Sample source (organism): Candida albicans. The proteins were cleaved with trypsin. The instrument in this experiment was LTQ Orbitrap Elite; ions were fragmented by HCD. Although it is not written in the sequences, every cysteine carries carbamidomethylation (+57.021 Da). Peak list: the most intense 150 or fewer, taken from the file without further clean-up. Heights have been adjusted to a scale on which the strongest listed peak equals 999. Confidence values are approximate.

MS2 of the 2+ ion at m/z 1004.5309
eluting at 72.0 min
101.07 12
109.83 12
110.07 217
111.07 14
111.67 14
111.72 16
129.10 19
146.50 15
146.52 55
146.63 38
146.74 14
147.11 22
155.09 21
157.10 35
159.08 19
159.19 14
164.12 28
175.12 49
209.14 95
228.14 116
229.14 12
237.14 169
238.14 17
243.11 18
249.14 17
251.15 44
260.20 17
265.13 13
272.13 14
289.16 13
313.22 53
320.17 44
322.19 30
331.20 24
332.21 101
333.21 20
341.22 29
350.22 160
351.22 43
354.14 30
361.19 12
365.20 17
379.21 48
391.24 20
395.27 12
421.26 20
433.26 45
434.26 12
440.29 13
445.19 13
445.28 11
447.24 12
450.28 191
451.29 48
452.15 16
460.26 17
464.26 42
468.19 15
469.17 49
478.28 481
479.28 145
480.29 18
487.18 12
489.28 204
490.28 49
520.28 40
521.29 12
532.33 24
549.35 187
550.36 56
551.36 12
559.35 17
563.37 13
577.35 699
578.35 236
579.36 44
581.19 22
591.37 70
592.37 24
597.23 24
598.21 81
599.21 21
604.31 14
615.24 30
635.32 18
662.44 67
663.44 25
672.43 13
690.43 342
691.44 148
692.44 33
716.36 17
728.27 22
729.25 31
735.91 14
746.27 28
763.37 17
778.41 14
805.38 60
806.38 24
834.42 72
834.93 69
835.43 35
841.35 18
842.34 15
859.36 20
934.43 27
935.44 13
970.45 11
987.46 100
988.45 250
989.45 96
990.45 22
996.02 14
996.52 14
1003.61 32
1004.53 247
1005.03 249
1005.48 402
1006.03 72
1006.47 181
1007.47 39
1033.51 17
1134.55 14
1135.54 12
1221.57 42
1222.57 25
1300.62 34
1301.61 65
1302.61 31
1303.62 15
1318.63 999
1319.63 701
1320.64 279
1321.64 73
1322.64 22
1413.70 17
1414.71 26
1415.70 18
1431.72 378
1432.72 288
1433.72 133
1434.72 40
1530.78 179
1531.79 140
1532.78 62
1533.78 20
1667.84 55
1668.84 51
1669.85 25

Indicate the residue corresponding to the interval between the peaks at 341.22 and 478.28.
Measured gap 137.06 versus residue mass 137.06: a match to histidine (H).

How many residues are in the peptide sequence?
Its length is 19 residues.

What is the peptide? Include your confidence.
VGAIHVIPSTVESNDSLNR (confidence 0.99)

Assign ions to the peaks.
m/z 1318.63: y12
m/z 1319.63: y12 isotope
m/z 577.35: b6
m/z 478.28: b5
m/z 1431.72: y13
m/z 690.43: b7
m/z 1432.72: y13 isotope
m/z 1320.64: y12 2nd isotope
m/z 1005.03: precursor(2+) isotope
m/z 1004.53: precursor(2+)
m/z 578.35: b6 isotope
m/z 110.07: imm. H
m/z 489.28: y4
m/z 450.28: a5
m/z 549.35: a6
m/z 1530.78: y14
m/z 237.14: int. HV
m/z 350.22: int. IHV
m/z 691.44: b7 isotope
m/z 479.28: b5 isotope
m/z 1531.79: y14 isotope
m/z 1433.72: y13 2nd isotope
m/z 228.14: b3
m/z 209.14: int. HV-28
m/z 1321.64: y12 3rd isotope
m/z 834.42: y15(2+)
m/z 834.93: y15(2+) isotope
m/z 662.44: a7
m/z 1301.61: y12-17
m/z 1532.78: y14 2nd isotope
m/z 805.38: y7
m/z 550.36: a6 isotope
m/z 1667.84: y15
m/z 313.22: a4
m/z 1668.84: y15 isotope
m/z 175.12: y1
m/z 490.28: y4 isotope
m/z 451.29: a5 isotope
m/z 379.21: int. GAIH
m/z 579.36: b6 2nd isotope
m/z 251.15: int. IH
m/z 351.22: int. IHV isotope
m/z 1221.57: y11
m/z 1434.72: y13 3rd isotope
m/z 835.43: y15(2+) 2nd isotope
m/z 157.10: b2
m/z 1300.62: y12-18
m/z 692.44: b7 2nd isotope
m/z 1302.61: y12-17 isotope
m/z 322.19: int. AIH
m/z 341.22: b4
m/z 934.43: y8
m/z 1414.71: y13-18 isotope
m/z 1669.85: y15 2nd isotope
m/z 1222.57: y11 isotope
m/z 663.44: a7 isotope
m/z 806.38: y7 isotope
m/z 1533.78: y14 3rd isotope
m/z 421.26: int. AIHV
m/z 129.10: a2
m/z 480.29: b5 2nd isotope
m/z 716.36: y13(2+)
m/z 238.14: int. HV isotope
m/z 1033.51: y9
m/z 1413.70: y13-18
m/z 1303.62: y12-17 2nd isotope
m/z 996.52: precursor-17(2+) isotope
m/z 604.31: y5
m/z 272.13: y2-17
m/z 1134.55: y10
m/z 996.02: precursor-17(2+)
m/z 111.07: imm. H isotope
m/z 289.16: y2
m/z 935.44: y8 isotope
m/z 672.43: b7-18
m/z 551.36: a6 2nd isotope
m/z 229.14: b3 isotope

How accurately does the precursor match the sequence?
The calculated value is m/z 1004.5265, and the resulting error is +4.3 ppm.